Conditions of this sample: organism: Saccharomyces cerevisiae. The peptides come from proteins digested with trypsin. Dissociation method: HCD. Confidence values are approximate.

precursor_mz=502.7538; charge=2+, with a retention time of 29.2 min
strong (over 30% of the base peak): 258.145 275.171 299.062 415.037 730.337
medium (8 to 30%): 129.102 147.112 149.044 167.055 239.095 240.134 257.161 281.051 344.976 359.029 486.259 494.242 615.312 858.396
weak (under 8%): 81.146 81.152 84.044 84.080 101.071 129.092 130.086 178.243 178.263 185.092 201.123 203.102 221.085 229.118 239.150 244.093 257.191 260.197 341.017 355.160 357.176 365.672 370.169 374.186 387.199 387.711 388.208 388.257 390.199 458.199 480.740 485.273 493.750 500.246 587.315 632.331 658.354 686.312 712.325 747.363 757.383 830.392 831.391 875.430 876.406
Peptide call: TERVEDQK
Reliability: 99%
Precursor mass error: -0.4 ppm | Bond coverage: 5 of 7 | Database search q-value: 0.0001 | Measured neutral mass: 1003.493 Da | Stretches of unproven order: T1-E2, V4-E5
Annotated peaks: 84.044 = immonium E-H2O; 84.080 = immonium K-NH3; 101.071 = immonium Q; 129.102 = y1-H2O; 130.086 = y1-NH3; 147.112 = y1; 201.123 = int VE-CO; 203.102 = a2; 229.118 = int VE; 244.093 = int DQ; 257.161 = y2-H2O; 258.145 = y2-NH3; 275.171 = y2; 365.672 = b6++; 370.169 = b3-NH3; 387.199 = b3; 387.711 = y6++; 390.199 = y3; 493.750 = p-H2O++; 494.242 = p-NH3++; 500.246 = int RVED; 587.315 = a5; 615.312 = b5; 712.325 = b6-H2O; 730.337 = b6; 757.383 = y6-NH3; 858.396 = b7